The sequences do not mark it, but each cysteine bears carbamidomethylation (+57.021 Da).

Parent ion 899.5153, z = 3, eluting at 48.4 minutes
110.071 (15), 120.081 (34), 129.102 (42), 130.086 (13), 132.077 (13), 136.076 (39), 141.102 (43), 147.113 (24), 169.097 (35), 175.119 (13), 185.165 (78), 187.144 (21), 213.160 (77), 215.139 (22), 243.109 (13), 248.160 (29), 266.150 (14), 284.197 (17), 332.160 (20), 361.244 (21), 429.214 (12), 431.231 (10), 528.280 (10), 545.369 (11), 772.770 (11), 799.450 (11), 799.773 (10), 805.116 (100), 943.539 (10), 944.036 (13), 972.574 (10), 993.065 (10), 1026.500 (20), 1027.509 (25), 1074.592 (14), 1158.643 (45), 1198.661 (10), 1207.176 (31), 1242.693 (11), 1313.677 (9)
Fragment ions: 147.11 is y1 +K | 248.16 is y2 +T | 361.24 is y3 +L | 545.37 is y5 +AI | 972.57 is y9 | 943.54 is y17++ | 993.07 is y18++ +V | 1074.59 is y19++ +Y | 1158.64 is y21++ +PA | 1207.18 is y22++ +P | 805.12 is y22+++ | 1242.69 is y23++ +A | 213.16 is b2 +LV | 284.20 is b3 +A | 129.10 is y1-H2O | 130.09 is y1-NH3 | 1198.66 is y11-NH3 | 185.17 is a2 | 141.10 is internal AP-CO | 169.10 is internal AP | 187.14 is internal TL-CO | 215.14 is internal TL | 266.15 is internal APP | 332.16 is internal PAY | 429.21 is internal PPAY | 431.23 is internal PAYV | 528.28 is internal PPAYV | 136.08 is imm(Y) | 944.04 is y17++ 13C
Candidates:
  LVAPPAYVLNTQTLDKEQGIAILTK (confidence 0.90)
Modified residues: none | Monoisotopic mass: 2695.5160 Da | Bond coverage: 11 of 24 | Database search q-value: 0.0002 | Measured neutral mass: 2695.524 Da | Stretches of unproven order: L1-V2, P5-A6, L9-K16, E17-I20, A21-I22

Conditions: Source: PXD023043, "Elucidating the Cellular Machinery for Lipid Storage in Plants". Taxon: Nicotiana benthamiana. The sample: material: leaf GFP affinity capture eluate; extract: GFP-Trap pull-down, in-gel trypsin digest. Digest: trypsin. Run on Q Exactive.